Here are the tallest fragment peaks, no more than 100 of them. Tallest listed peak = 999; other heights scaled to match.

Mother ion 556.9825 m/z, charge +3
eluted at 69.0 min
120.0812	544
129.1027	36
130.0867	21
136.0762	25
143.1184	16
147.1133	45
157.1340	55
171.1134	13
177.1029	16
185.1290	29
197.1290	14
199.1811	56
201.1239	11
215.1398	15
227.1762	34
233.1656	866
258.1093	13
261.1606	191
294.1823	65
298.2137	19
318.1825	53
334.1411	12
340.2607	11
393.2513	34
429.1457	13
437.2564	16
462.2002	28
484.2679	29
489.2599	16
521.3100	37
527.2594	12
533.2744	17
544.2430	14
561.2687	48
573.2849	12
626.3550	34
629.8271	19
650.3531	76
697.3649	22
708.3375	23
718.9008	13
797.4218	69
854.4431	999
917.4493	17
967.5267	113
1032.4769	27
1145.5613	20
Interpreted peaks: y1-H2O (129.10); y1-NH3 (130.09); Y immonium (136.08); y1 (147.11); a2 (157.13); b2 (185.13); y2-NH3 (201.12); b3 (298.21); y5 (527.26); y11 2+ (573.28); y12 2+ (629.83); y7 (697.36); y9 (917.45); y10 (1032.48); y11 (1145.56)
Candidate: ALLIILDGYGLGDHAK
Reliability: probable
Elemental formula: C77H125N19O22
Apparently also in the isolation window: FLGFEQVFK [z=2] - b2 (261.16); y2 (294.18); b3 (318.18); y3 (393.25); y4 (521.31); y5 (650.35); y6 (797.42); y7 (854.44); y8 (967.53)

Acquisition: Conditions of this sample: organism: mouse cecal microbiota; treatment: 100% U-13C glucose labelling; medium: deoxygenated M9 medium with 0.3 g/L sodium thioglycolate; setting: anaerobic incubation. Digestion protease: trypsin. Measured on Orbitrap Fusion Lumos (HCD).